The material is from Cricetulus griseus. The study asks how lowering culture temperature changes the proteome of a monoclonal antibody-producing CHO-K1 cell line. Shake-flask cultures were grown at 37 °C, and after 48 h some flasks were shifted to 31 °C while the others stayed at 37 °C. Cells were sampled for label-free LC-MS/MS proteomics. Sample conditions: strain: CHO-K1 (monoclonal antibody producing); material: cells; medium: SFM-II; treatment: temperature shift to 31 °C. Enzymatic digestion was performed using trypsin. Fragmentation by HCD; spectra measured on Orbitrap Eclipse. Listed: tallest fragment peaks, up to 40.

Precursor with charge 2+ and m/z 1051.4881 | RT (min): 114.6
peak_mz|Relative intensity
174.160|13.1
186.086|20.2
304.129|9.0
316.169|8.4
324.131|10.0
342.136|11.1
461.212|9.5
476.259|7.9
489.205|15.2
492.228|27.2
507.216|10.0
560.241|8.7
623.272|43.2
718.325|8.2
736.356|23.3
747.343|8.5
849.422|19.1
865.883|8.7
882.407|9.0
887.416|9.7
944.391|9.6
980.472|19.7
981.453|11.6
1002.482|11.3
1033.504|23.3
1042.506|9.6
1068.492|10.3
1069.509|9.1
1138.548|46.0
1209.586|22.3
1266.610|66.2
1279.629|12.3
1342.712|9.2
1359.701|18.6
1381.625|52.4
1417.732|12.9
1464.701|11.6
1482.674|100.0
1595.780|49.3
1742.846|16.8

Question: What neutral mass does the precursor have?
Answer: 2100.962 Da; that is (m/z − 1.00728) times 2.

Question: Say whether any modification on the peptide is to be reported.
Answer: Nope.

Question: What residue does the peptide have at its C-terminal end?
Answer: K, that is, lysine.

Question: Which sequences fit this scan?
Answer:
1) ANSSFLTDGASAMLIMSEEK, 0.99

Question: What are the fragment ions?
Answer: 1482.674 y14, 1266.610 y12, 1381.625 y13, 1595.780 y15, 1138.548 y10, 623.272 y5, 492.228 y4, 736.356 y6, 1033.504 y9-H2O, 1209.586 y11, 186.086 b2, 980.472 y8, 849.422 y7, 1742.846 y16, 489.205 b5-H2O, 342.136 b4-H2O, 507.216 b5, 1042.506 prec-H2O^2, 316.169 internal AML

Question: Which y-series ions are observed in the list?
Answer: y4, y5, y6, y7, y8, y10, y11, y12, y13, y14, y15 and y16.

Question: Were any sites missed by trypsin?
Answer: None present.

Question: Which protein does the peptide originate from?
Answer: Trifunctional enzyme subunit beta, mitochondrial (Hadhb, A0A8C2MCX5), residues 307 to 326 (other genes whose proteins hold it: 1).